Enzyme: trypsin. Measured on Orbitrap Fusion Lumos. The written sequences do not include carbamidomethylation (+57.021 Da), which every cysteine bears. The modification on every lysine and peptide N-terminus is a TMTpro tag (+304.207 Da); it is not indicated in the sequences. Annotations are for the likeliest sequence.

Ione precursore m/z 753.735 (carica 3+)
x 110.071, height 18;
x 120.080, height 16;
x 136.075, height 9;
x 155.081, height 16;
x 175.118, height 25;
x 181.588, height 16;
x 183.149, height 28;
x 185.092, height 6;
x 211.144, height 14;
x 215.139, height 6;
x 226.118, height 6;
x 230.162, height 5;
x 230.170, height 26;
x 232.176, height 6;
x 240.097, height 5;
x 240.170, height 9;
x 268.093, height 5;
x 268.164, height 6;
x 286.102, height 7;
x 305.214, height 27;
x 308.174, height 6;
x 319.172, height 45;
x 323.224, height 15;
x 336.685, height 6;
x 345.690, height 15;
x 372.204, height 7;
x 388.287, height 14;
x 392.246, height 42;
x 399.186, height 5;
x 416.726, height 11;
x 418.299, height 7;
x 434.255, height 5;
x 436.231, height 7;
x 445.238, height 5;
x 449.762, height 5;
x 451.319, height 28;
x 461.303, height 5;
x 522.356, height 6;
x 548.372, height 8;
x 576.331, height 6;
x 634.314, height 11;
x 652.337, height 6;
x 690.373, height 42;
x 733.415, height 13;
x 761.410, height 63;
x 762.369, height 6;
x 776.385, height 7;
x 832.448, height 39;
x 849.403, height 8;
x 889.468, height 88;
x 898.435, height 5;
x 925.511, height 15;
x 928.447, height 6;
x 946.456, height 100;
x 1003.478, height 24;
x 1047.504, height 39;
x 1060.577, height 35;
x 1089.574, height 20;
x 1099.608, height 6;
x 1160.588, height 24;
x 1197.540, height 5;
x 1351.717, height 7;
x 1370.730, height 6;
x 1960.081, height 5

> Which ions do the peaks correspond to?
175.118	y1 +R
319.172	y3 +GS
634.314	y6 +SLD
762.369	y7 +Q
849.403	y8 +S
946.456	y9 +P
1047.504	y10 +T
1160.588	y11 +L
1370.730	y13 +PL
392.246	b1 +S
576.331	b3 +PS
690.373	b5 +GG
761.410	b6 +A
832.448	b7 +A
889.468	b8 +G
1099.608	b10 +PL
928.447	y9-H2O
461.303	a2
733.415	a6
155.081	internal GP
183.149	internal PL-CO
185.092	internal PS
211.144	internal PL
215.139	internal LT
226.118	internal AGP
268.164	internal GPL
305.214	tag ion

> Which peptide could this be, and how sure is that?
* SPSGGAAGPLLTPSQSLDGSR (confidence 99%)

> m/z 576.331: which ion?
It is b3 at m/z 576.331: the first 3 residues (SPS), charge 1+.

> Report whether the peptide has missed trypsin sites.
None present.